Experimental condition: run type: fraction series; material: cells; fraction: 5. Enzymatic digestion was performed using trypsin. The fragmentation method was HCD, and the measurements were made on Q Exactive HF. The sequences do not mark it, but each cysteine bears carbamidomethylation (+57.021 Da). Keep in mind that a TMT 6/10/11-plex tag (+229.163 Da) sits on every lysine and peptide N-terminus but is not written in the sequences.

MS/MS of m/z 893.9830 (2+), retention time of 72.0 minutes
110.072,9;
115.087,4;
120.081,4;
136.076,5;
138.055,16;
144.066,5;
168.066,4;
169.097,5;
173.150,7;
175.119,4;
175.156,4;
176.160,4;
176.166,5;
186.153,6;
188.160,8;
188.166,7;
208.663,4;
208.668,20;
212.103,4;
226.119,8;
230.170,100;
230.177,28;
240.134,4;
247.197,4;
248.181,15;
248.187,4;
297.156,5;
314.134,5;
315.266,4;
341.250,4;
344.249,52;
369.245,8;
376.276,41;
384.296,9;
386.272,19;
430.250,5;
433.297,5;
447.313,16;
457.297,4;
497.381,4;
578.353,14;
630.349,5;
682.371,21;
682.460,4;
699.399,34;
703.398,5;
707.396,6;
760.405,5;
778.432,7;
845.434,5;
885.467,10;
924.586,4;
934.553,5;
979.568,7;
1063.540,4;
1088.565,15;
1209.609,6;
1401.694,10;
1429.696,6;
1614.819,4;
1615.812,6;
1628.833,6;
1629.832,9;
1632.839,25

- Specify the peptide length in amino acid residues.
  A total of 11 residues.

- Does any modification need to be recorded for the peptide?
  No, none.

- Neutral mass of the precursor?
  From (m/z − 1.00728) × 2 we get 1785.951 Da.

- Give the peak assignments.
  120.081 [imm F] | 136.076 [imm Y] | 230.170 [cleaved tag] | 314.134 [internal-PTD] | 376.276 [y1] | 386.272 [b1] | 447.313 [y2] | 578.353 [y3] | 682.371 [b4-NH3] | 699.399 [b4] | 707.396 [y4] | 778.432 [y5] | 845.434 [b5-NH3] | 885.467 [precursor-NH3^2] | 1063.540 [b7-NH3] | 1088.565 [y7] | 1209.609 [b8] | 1401.694 [y10]

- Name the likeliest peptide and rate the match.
  1. RPTDYFAEMAK, probability 99%

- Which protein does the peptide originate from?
  Probable rRNA-processing protein EBP2 (EBNA1BP2, Q99848), residues 132 to 142.

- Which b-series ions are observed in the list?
  b1, b4 and b8.

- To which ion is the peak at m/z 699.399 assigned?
  Peak at m/z 699.399, assigned b4: the first 4 residues (RPTD), charge 1+.